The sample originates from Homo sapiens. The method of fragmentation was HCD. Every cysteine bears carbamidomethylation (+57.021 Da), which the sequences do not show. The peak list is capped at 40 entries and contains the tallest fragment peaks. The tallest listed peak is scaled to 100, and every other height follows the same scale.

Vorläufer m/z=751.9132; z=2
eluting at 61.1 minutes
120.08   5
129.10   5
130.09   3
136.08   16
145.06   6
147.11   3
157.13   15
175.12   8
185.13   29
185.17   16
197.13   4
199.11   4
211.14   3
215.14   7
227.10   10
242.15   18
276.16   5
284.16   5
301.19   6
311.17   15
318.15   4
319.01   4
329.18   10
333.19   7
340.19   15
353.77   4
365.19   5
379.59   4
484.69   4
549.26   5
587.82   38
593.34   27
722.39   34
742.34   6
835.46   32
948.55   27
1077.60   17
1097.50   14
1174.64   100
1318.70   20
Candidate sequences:
#1 LAGSPELLEFLGTR (prob. 0.99)
Mods: none; Chemical formula: C68H111N17O21; Calculated mass: 1501.8140 Da; Precursor mass error: -1.5 ppm; Share of listed intensity explained: 79%; Source protein: HCLS1-binding protein 3 (HS1BP3, Q53T59); Position in protein: 125-138; Protein's organism: Homo sapiens; Measured neutral mass: 1501.812 Da; Residues whose order the peaks leave open: L1-A2, F10-L11, G12-T13
Fragment annotation: 1174.64 (y10), 587.82 (y10^2), 722.39 (y6), 835.46 (y7), 185.13 (b2), 593.34 (y5), 948.55 (y8), 1318.70 (y12), 242.15 (b3), 1077.60 (y9), 157.13 (a2), 340.19 (internal PEL), 311.17 (b4-H2O), 329.18 (b4), 227.10 (internal PE), 175.12 (y1), 333.19 (y3), 301.19 (a4), 145.06 (internal GS), 120.08 (Imm-F), 199.11 (internal PE-CO)